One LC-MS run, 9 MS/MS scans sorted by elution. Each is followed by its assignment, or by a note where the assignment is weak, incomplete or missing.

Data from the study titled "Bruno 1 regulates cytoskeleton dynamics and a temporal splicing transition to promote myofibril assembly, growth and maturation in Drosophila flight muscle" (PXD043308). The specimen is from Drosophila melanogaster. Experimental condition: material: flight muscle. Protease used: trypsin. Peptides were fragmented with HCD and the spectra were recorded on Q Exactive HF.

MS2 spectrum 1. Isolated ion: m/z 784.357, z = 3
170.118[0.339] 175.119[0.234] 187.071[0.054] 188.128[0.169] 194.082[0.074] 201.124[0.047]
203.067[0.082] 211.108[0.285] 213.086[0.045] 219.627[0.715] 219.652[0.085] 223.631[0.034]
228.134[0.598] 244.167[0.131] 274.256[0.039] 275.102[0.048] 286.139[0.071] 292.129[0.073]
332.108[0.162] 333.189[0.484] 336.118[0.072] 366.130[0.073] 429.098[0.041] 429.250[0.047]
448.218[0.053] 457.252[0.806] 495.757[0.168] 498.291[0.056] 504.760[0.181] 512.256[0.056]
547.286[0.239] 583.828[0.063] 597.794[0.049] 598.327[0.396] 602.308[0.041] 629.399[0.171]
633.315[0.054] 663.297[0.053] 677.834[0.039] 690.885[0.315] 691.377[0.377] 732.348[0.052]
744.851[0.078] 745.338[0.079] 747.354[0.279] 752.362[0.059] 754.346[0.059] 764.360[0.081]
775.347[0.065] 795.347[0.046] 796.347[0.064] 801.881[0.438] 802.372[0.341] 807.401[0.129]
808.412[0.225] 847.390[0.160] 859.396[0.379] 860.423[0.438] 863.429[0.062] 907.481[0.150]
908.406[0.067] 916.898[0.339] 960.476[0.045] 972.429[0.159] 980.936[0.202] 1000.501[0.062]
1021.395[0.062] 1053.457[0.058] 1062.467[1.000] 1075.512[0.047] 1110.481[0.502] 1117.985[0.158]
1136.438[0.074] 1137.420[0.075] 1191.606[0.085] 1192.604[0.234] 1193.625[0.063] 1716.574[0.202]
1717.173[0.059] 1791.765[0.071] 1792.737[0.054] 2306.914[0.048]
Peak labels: 175.119 -> y1; 211.108 -> b2-NH3; 228.134 -> b2; 286.139 -> internal DLG; 333.189 -> y3; 448.218 -> y4; 547.286 -> y5; 744.851 -> y13 2+; 801.881 -> y14 2+; 847.390 -> y8; 859.396 -> y15 2+; 908.406 -> y16-NH3 2+; 916.898 -> y16 2+; 960.476 -> y9; 972.429 -> y17-NH3 2+; 980.936 -> y17 2+; 1053.457 -> y18-H2O 2+; 1062.467 -> y18 2+; 1075.512 -> y10; 1117.985 -> y19-NH3 2+
Rank 1: VQYQDN(deam)NQERDLGQDVDTGR
How sure: about even, 50%
Other candidates: VQYQDNN(deam)QERDLGQDVDTGR - about even, 40%; VQYQDNNQ(deam)ERDLGQDVDTGR - less likely, 10%
Same sequence; the site is what is uncertain.
Source protein: Fat-body protein 1 (Fbp1, Q04691)
Position in protein: 304-323
Taxon: Drosophila melanogaster

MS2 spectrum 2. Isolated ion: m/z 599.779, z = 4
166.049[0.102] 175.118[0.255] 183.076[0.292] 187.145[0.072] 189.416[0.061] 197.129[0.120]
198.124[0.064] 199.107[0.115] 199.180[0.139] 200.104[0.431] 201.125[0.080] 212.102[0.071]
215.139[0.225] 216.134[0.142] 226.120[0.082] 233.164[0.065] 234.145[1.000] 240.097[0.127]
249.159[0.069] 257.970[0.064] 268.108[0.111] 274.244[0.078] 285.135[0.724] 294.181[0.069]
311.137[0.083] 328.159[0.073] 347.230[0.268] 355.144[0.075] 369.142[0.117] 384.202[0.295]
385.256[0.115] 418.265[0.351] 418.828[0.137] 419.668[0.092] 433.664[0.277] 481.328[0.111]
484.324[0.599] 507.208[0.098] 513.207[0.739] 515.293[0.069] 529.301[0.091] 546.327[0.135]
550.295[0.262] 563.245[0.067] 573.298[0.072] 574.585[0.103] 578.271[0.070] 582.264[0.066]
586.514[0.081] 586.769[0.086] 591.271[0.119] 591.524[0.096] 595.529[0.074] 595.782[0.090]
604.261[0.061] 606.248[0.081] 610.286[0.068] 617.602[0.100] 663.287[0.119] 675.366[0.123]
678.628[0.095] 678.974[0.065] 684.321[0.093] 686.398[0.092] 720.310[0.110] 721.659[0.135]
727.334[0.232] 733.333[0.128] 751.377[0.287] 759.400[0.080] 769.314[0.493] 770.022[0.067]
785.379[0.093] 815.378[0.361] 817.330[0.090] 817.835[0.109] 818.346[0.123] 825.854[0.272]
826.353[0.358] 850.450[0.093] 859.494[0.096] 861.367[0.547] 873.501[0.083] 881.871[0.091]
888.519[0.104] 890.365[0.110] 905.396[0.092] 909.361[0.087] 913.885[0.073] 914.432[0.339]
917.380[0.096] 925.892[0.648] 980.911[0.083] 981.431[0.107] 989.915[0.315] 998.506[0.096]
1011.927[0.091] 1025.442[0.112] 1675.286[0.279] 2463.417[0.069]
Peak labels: 183.076 -> b2-NH3; 200.104 -> b2; 201.125 -> y4-NH3 2+; 216.134 -> y2-H2O; 234.145 -> y2; 311.137 -> b3-NH3; 328.159 -> b3; 347.230 -> y3; 418.265 -> y4; 529.301 -> y5-NH3; 546.327 -> y5; 595.529 -> precursor-NH3 4+; 595.782 -> precursor-NH3 4+ 13C; 675.366 -> y6; 769.314 -> b13 2+; 817.330 -> b14-NH3 2+; 817.835 -> b14-NH3 2+ 13C; 825.854 -> b14 2+; 826.353 -> b14 2+ 13C; 859.494 -> y8; 861.367 -> b15 2+; 917.380 -> b16-NH3 2+; 925.892 -> b16 2+; 980.911 -> b17-H2O 2+; 989.915 -> b17 2+; 1025.442 -> b18 2+
Rank 1: AQQELEEAEERADLAEQAISK with a calcium ion in place of two protons (+37.947 Da) (unlocalised)
How sure: about even, 40%
Other candidates: -

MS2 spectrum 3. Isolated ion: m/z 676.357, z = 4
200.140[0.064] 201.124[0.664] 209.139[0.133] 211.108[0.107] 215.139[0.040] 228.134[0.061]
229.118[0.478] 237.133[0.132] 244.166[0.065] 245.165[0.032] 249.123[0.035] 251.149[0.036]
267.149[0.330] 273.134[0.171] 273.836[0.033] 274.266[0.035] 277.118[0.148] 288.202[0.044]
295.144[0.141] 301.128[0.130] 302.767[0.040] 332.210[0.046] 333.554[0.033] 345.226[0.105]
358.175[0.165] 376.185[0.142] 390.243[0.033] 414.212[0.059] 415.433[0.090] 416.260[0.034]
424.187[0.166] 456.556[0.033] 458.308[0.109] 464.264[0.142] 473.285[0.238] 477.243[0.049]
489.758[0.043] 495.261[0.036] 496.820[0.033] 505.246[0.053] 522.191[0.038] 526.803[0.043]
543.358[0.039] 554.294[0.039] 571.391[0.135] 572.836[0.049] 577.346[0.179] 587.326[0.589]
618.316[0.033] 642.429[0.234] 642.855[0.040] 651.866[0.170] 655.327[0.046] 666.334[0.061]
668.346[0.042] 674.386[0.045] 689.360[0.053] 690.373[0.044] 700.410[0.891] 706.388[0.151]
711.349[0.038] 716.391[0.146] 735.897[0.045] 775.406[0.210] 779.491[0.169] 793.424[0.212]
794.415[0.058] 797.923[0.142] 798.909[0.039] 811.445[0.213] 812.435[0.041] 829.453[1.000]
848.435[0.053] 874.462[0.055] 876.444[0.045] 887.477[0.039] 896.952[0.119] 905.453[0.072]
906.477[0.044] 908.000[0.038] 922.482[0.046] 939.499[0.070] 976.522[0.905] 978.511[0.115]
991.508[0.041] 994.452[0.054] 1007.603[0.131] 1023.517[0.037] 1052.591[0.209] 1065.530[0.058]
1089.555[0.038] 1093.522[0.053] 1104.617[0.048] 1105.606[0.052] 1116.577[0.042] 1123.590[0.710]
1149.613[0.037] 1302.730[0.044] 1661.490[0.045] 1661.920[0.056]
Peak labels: 209.139 -> a2; 237.133 -> b2; 332.210 -> b3-H2O; 345.226 -> y3; 390.243 -> y7 2+; 458.308 -> y4; 464.264 -> b4; 495.261 -> b9-NH3 2+; 554.294 -> b10 2+; 571.391 -> y5; 572.836 -> y10 2+; 577.346 -> b5; 642.429 -> y6; 642.855 -> y12-H2O 2+; 651.866 -> y12 2+; 689.360 -> b6-NH3; 706.388 -> b6; 716.391 -> y13 2+; 775.406 -> b7-H2O; 779.491 -> y7; 793.424 -> b7; 797.923 -> y14 2+; 848.435 -> y15 2+; 874.462 -> b8-H2O; 896.952 -> y16-NH3 2+; 905.453 -> y16 2+; 1007.603 -> y9; 1089.555 -> b10-H2O; 1302.730 -> y12
Rank 1: HVINLESVNTYEGTHDIHALILGR with an M+1 precursor
How sure: almost certain, 98%
Other candidates: -
Elemental formula: C119H189N35O37
Bonds covered: 17 of 23
Source protein: glutaryl-CoA dehydrogenase (ETF) (152078_at, Q9VMC6)
Position in protein: 386-409
Taxon: Drosophila melanogaster

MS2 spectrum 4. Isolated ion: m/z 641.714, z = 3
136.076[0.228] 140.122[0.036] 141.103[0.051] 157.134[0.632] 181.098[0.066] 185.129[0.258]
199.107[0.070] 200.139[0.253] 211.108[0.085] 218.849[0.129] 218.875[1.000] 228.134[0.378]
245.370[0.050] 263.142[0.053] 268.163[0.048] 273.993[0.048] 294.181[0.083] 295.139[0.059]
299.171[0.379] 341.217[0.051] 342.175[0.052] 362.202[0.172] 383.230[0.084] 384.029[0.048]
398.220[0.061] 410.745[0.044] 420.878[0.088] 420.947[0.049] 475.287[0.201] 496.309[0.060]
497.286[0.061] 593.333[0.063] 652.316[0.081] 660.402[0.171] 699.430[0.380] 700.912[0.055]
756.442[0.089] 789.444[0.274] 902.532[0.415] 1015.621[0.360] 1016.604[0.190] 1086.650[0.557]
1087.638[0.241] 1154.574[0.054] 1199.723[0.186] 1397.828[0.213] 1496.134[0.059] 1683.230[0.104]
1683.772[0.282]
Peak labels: 157.134 -> a2; 181.098 -> internal PT-H2O; 185.129 -> b2; 199.107 -> internal PT; 200.139 -> internal LN-CO; 228.134 -> internal LN; 299.171 -> b3; 341.217 -> internal LNL; 342.175 -> internal NLN; 362.202 -> y4; 383.230 -> internal PTLA; 475.287 -> y5; 496.309 -> internal PTLAL; 660.402 -> y6; 699.430 -> y13 2+; 756.442 -> y14 2+; 789.444 -> y7; 902.532 -> y8; 1015.621 -> y9; 1086.650 -> y10; 1199.723 -> y11; 1397.828 -> y13
Rank 1: ALNLNPTLALIEK(cam)LGGTK
How sure: more likely than not, 75%
Other candidates: -

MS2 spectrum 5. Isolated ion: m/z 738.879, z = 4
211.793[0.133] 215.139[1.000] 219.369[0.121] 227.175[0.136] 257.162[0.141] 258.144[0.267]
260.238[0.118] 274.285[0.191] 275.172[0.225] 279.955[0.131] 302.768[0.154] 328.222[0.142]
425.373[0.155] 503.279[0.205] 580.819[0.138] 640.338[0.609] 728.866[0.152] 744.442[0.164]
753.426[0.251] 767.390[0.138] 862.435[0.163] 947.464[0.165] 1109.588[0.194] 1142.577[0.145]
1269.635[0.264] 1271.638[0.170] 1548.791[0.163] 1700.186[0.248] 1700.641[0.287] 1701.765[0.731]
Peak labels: 215.139 -> b2; 227.175 -> internal LL; 257.162 -> y2-H2O; 258.144 -> y2-NH3; 275.172 -> y2; 328.222 -> b3; 503.279 -> y4; 640.338 -> y5; 753.426 -> y6; 1109.588 -> y9; 1269.635 -> y10
Rank 1: TLLIVSHDQSFLDNVC(cam)NEIIHLDQK with an M+1 precursor
How sure: more likely than not, 80%
Other candidates: -

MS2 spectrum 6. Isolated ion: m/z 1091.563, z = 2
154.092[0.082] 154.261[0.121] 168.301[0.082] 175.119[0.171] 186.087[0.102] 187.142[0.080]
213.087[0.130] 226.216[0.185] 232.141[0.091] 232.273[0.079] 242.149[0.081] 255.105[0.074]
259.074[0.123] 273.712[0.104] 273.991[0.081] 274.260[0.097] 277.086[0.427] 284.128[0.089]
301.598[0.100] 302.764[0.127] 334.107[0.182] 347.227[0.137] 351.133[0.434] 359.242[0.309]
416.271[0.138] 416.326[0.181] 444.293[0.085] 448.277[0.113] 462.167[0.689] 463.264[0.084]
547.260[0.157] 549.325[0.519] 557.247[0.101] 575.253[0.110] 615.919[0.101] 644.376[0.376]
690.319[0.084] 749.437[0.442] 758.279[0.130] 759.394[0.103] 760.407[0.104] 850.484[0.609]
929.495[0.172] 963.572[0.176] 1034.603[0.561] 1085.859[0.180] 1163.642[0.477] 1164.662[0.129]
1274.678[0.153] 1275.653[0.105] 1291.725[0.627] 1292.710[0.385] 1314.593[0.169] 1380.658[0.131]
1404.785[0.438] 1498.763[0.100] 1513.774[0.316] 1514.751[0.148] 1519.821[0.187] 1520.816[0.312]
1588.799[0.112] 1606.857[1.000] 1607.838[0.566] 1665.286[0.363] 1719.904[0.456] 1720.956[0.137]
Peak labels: 186.087 -> internal GQ; 213.087 -> b2-CH4SO; 242.149 -> internal QL; 259.074 -> b2-H2O; 277.086 -> b2; 334.107 -> b3; 347.227 -> y3; 448.277 -> y4; 462.167 -> b4; 549.325 -> y5; 557.247 -> b5-H2O; 575.253 -> b5; 749.437 -> y7; 760.407 -> y14 2+; 850.484 -> y8; 963.572 -> y9; 1034.603 -> y10; 1163.642 -> y11; 1274.678 -> y12-NH3; 1291.725 -> y12; 1314.593 -> b12-NH3; 1404.785 -> y13; 1519.821 -> y14; 1520.816 -> y14 13C; 1606.857 -> y15; 1719.904 -> y16
Rank 1: M(ox)EGQLSDLQEALTSITTSLK with an M+1 precursor
How sure: highly likely, 90%
Other candidates: -
Elemental formula: C91H157N23O36S
Bonds covered: 15 of 19
Source protein: Lectin type C (lectin-28C, Q9VLW1)
Position in protein: 112-131
Taxon: Drosophila melanogaster

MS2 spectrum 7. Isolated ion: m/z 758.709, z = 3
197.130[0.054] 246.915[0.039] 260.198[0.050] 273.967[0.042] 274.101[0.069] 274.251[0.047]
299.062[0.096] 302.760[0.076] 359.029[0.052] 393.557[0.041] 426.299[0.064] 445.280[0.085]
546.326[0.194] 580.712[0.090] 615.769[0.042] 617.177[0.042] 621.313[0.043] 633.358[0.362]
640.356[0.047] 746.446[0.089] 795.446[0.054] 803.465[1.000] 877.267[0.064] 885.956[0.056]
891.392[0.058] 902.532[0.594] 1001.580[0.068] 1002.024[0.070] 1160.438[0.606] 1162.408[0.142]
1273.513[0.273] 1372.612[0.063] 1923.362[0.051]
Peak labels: 260.198 -> y2; 274.101 -> b3; 445.280 -> y4; 546.326 -> y5; 633.358 -> y6; 746.446 -> y7; 803.465 -> y8; 885.956 -> y17 2+; 902.532 -> y9; 1001.580 -> y10; 1160.438 -> b11; 1273.513 -> b12; 1372.612 -> b13
Rank 1: SGETEDSFIGDLVVGLSTGQIK, carrying a sodium ion in place of a proton (+21.982 Da) at an undetermined site
How sure: highly likely, 90%
Other candidates: -
Source protein: Enolase (Eno, P15007)
Position in protein: 441-462
Taxon: Drosophila melanogaster

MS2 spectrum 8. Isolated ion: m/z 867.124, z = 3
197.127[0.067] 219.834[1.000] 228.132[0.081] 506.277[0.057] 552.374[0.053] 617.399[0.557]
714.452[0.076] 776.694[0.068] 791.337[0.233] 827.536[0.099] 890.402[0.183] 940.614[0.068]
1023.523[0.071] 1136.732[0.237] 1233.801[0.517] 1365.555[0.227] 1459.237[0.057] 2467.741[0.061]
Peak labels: 197.127 -> internal PV; 617.399 -> y11 2+; 714.452 -> y6; 791.337 -> b6; 827.536 -> y7; 890.402 -> b7; 940.614 -> y8; 1136.732 -> y10; 1233.801 -> y11; 1365.555 -> b12
Rank 1: HYEVDFVGDSSEPPVLIAELILR with an M+1 precursor
How sure: highly likely, 90%
Other candidates: -
Elemental formula: C119H184N28O37
Bonds covered: 7 of 22
Source protein: Cytochrome P450 4d1 (Cyp4d1, P33269)
Position in protein: 476-498
Taxon: Drosophila melanogaster

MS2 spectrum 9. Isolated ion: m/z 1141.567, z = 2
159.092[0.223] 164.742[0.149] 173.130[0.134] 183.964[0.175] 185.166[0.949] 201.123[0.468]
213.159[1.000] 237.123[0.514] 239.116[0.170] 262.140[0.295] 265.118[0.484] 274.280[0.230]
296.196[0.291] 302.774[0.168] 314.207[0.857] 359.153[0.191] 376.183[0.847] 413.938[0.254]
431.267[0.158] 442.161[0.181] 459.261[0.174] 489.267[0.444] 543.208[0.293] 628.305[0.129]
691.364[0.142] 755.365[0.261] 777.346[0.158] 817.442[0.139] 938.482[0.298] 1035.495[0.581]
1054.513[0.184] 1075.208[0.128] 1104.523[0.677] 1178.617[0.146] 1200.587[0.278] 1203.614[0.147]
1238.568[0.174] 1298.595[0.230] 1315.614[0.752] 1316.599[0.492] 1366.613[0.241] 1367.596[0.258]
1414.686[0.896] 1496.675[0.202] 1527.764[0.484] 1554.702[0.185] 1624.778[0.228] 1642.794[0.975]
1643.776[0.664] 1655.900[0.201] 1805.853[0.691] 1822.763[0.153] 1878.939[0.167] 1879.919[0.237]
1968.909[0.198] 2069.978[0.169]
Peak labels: 173.130 -> internal VT-CO; 185.166 -> a2; 201.123 -> internal VT; 213.159 -> b2; 237.123 -> internal TY-CO; 262.140 -> y2; 265.118 -> internal TY; 296.196 -> b3-H2O; 314.207 -> b3; 359.153 -> y3-NH3; 376.183 -> y3; 442.161 -> internal YYD; 459.261 -> b4-H2O; 489.267 -> y4; 543.208 -> internal TYYD; 755.365 -> b6; 817.442 -> y7; 1035.495 -> y17 2+; 1104.523 -> b9; 1178.617 -> y10; 1298.595 -> y11-NH3; 1315.614 -> y11; 1366.613 -> b11; 1414.686 -> y12; 1527.764 -> y13; 1624.778 -> y14-H2O; 1642.794 -> y14; 1805.853 -> y15; 1968.909 -> y16; 2069.978 -> y17
Rank 1: LVTYYDIVDFDVTNLLNDK, carrying a sodium ion in place of a proton (+21.982 Da) at an undetermined site
How sure: highly likely, 90%
Other candidates: -
Source protein: Larval serum protein 1 gamma chain (Lsp1gamma, P11997)
Position in protein: 520-538
Taxon: Drosophila melanogaster